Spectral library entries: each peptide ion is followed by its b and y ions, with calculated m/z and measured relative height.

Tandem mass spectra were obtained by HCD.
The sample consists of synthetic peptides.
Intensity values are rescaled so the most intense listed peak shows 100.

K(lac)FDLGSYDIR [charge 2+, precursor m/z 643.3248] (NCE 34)
    m/z 175.119 (21) <y1>
    m/z 288.203 (85) <y2>
    m/z 348.192 (18) <b2>
    m/z 403.230 (3) <y3>
    m/z 463.219 (56) <b3>
    m/z 566.293 (4) <y4>
    m/z 576.303 (1) <b4>
    m/z 653.325 (9) <y5>
    m/z 710.347 (62) <y6>
    m/z 823.431 (48) <y7>
    m/z 938.458 (100) <y8>
    m/z 1085.526 (37) <y9>

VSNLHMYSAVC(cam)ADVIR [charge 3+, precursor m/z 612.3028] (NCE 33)
    m/z 175.119 (26) <y1>
    m/z 187.108 (4) <b2>
    m/z 288.203 (10) <y2>
    m/z 367.187 (12) <y6++>
    m/z 387.271 (23) <y3>
    m/z 414.235 (2) <b4>
    m/z 502.237 (2) <b9++>
    m/z 502.298 (28) <y4>
    m/z 551.294 (11) <b5>
    m/z 573.336 (44) <y5>
    m/z 682.334 (15) <b6>
    m/z 711.337 (5) <y12++>
    m/z 733.366 (100) <y6>
    m/z 832.435 (17) <y7>
    m/z 845.397 (11) <b7>
    m/z 868.416 (4) <y15++>
    m/z 903.472 (6) <y8>
    m/z 932.429 (8) <b8>
    m/z 990.504 (6) <y9>
    m/z 1003.467 (26) <b9>
    m/z 1102.535 (9) <b10>
    m/z 1153.567 (8) <y10>
    m/z 1284.608 (7) <y11>

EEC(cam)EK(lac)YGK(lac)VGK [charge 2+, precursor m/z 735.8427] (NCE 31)
    m/z 147.113 (51) <y1>
    m/z 204.134 (100) <y2>
    m/z 259.092 (16) <b2>
    m/z 303.203 (31) <y3>
    m/z 362.205 (2) <y6++>
    m/z 462.263 (3) <y7++>
    m/z 484.687 (4) <b7++>
    m/z 503.319 (12) <y4>
    m/z 526.785 (4) <y8++>
    m/z 560.340 (69) <y5>
    m/z 584.745 (1) <b8++>
    m/z 606.800 (16) <y9++>
    m/z 723.404 (67) <y6>
    m/z 923.520 (37) <y7>
    m/z 1052.562 (23) <y8>

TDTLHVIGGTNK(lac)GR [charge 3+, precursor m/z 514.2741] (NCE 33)
    m/z 175.119 (64) <y1>
    m/z 217.082 (36) <b2>
    m/z 232.140 (29) <y2>
    m/z 432.257 (24) <y3>
    m/z 546.299 (42) <y4>
    m/z 555.804 (16) <y10++>
    m/z 568.273 (45) <b5>
    m/z 647.347 (17) <y5>
    m/z 662.870 (8) <y12++>
    m/z 667.341 (28) <b6>
    m/z 704.369 (14) <y6>
    m/z 720.384 (8) <y13++>
    m/z 761.390 (100) <y7>
    m/z 874.474 (78) <y8>
    m/z 973.543 (37) <y9>

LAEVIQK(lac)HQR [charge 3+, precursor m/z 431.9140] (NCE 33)
    m/z 175.119 (32) <y1>
    m/z 185.128 (31) <b2>
    m/z 220.622 (2) <y3++>
    m/z 303.178 (31) <y2>
    m/z 314.171 (3) <b3>
    m/z 320.680 (5) <y4++>
    m/z 384.709 (13) <y5++>
    m/z 413.239 (3) <b4>
    m/z 440.236 (50) <y3>
    m/z 441.251 (39) <y6++>
    m/z 490.785 (15) <y7++>
    m/z 555.307 (6) <y8++>
    m/z 590.825 (11) <y9++>
    m/z 640.353 (69) <y4>
    m/z 768.411 (100) <y5>
    m/z 881.495 (76) <y6>
    m/z 980.564 (23) <y7>

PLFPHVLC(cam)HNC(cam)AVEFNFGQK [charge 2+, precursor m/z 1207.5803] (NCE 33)
    m/z 147.113 (23) <y1>
    m/z 211.144 (100) <b2>
    m/z 275.171 (12) <y2>
    m/z 332.193 (53) <y3>
    m/z 358.213 (35) <b3>
    m/z 455.265 (11) <b4>
    m/z 479.261 (64) <y4>
    m/z 592.324 (42) <b5>
    m/z 593.304 (37) <y5>
    m/z 688.324 (15) <b11++>
    m/z 691.393 (41) <b6>
    m/z 723.842 (19) <b12++>
    m/z 740.373 (34) <y6>
    m/z 773.376 (15) <b13++>
    m/z 804.477 (20) <b7>
    m/z 837.898 (15) <b14++>
    m/z 869.415 (34) <y7>
    m/z 911.922 (8) <y15++>
    m/z 964.507 (8) <b8>
    m/z 968.453 (18) <b16++>
    m/z 968.484 (18) <y8>
    m/z 980.451 (11) <y16++>
    m/z 1028.978 (13) <y17++>
    m/z 1039.521 (12) <y9>
    m/z 1101.566 (12) <b9>
    m/z 1199.551 (28) <y10>
    m/z 1215.609 (14) <b10>
    m/z 1313.594 (19) <y11>
    m/z 1446.677 (17) <b12>
    m/z 1450.653 (22) <y12>
    m/z 1674.788 (9) <b14>
    m/z 1723.768 (12) <y14>
    m/z 1822.836 (7) <y15>

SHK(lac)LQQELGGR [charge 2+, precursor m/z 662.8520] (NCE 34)
    m/z 175.119 (9) <y1>
    m/z 225.098 (100) <b2>
    m/z 232.140 (4) <y2>
    m/z 289.162 (11) <y3>
    m/z 402.246 (13) <y4>
    m/z 425.214 (59) <b3>
    m/z 531.289 (9) <y5>
    m/z 538.298 (10) <b4>
    m/z 550.807 (2) <y9++>
    m/z 619.336 (15) <y10++>
    m/z 659.347 (18) <y6>
    m/z 666.357 (3) <b5>
    m/z 787.406 (38) <y7>
    m/z 794.416 (3) <b6>
    m/z 900.490 (70) <y8>
    m/z 923.458 (3) <b7>
    m/z 1036.542 (1) <b8>
    m/z 1100.606 (86) <y9>

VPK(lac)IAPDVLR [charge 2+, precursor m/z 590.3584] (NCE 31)
    m/z 175.119 (9) <y1>
    m/z 197.128 (11) <b2>
    m/z 288.203 (1) <y2>
    m/z 300.179 (1) <y5++>
    m/z 335.698 (1) <y6++>
    m/z 387.271 (12) <y3>
    m/z 392.240 (1) <y7++>
    m/z 397.245 (22) <b3>
    m/z 492.298 (7) <y8++>
    m/z 502.298 (1) <y4>
    m/z 503.303 (1) <b9++>
    m/z 510.329 (6) <b4>
    m/z 540.824 (100) <y9++>
    m/z 581.366 (3) <b5>
    m/z 599.351 (20) <y5>
    m/z 670.388 (36) <y6>
    m/z 783.472 (44) <y7>
    m/z 793.445 (2) <b7>
    m/z 892.514 (1) <b8>
    m/z 983.588 (20) <y8>
    m/z 1005.598 (1) <b9>
    m/z 1080.641 (4) <y9>